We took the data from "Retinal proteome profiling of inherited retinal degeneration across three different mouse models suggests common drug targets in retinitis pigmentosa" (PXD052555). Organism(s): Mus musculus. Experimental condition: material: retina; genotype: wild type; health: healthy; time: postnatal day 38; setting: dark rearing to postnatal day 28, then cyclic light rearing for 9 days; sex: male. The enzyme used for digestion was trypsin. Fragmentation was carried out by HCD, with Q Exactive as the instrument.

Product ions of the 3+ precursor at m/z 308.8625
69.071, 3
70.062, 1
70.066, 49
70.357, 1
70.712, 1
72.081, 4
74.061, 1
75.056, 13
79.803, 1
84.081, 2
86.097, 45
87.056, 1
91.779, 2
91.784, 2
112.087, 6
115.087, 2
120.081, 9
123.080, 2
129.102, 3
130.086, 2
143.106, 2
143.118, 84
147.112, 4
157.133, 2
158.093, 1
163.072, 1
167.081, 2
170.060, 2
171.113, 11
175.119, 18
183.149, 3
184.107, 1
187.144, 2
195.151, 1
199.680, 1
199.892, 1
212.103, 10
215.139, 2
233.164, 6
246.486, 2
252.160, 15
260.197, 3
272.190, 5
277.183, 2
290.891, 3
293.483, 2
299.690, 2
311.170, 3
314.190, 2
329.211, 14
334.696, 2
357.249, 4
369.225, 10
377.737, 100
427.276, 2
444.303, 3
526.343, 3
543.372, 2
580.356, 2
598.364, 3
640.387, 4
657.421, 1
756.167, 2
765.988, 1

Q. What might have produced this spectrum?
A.
* GIPNVLRR (prob. 99%)

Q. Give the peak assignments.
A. 175.119: y(1) | 444.303: y(3) | 543.372: y(4) | 272.190: y(4)++ | 657.421: y(5) | 329.211: y(5)++ | 377.737: y(6)++ | 252.160: y(6)+++ | 171.113: b(2) | 158.093: y(1)-NH3 | 314.190: y(2)-NH3 | 427.276: y(3)-NH3 | 526.343: y(4)-NH3 | 640.387: y(5)-NH3 | 369.225: y(6)-NH3++ | 143.118: a(2) | 184.107: internal-PN-CO | 212.103: internal-PN | 311.170: internal-PNV | 580.356: internal-PNVLR | 70.066: P immonium | 72.081: V immonium | 86.097: L/I immonium | 87.056: N immonium | 112.087: R-NH3 immonium